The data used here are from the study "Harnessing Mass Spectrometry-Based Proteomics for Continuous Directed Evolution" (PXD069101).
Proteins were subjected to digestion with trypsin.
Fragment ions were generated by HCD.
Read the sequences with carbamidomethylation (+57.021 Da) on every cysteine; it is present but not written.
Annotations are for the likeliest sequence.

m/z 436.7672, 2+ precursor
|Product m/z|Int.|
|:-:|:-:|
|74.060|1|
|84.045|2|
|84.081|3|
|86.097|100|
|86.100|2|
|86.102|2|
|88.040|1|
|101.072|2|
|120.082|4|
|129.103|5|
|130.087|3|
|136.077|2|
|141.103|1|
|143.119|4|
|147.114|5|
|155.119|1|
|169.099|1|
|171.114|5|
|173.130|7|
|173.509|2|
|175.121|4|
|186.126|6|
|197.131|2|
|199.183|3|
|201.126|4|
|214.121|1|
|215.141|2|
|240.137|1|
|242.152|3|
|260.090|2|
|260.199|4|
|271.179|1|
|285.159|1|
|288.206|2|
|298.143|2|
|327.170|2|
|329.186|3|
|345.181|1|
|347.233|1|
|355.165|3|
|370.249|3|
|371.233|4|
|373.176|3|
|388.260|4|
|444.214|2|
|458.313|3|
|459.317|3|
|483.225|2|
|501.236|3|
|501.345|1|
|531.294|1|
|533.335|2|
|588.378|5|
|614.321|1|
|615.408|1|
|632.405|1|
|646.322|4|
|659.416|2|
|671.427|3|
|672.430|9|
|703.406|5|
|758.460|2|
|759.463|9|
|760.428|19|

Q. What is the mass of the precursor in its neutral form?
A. The neutral mass is 871.520 Da, from (m/z − 1.00728) × 2.

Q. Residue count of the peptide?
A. Peptide length = 8 residues.

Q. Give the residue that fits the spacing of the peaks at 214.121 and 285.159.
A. The residue mass of alanine (A) is 71.037, which matches the gap of 71.038.

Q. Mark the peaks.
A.
* 86.097 = immonium L/I
* 173.130 = internal SL-CO
* 186.126 = a2
* 588.378 = y5
* 147.114 = y1
* 171.114 = internal VA
* 129.103 = y1-H2O
* 260.199 = y2
* 143.119 = internal VA-CO
* 201.126 = internal SL
* 371.233 = y7-NH3 2+
* 242.152 = internal LQ
* 84.081 = immonium K-NH3
* 130.087 = y1-NH3
* 329.186 = internal LQS
* 101.072 = immonium Q
* 659.416 = y6
* 84.045 = immonium Q-NH3
* 214.121 = b2
* 285.159 = b3
* 347.233 = y3

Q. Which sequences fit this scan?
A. NVALQSLK, almost certain

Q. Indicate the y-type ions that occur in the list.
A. y1, y2, y3, y5 and y6.

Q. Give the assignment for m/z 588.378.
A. The identity of the m/z 588.378 peak is y5: the last 5 residues (LQSLK), charge 1+.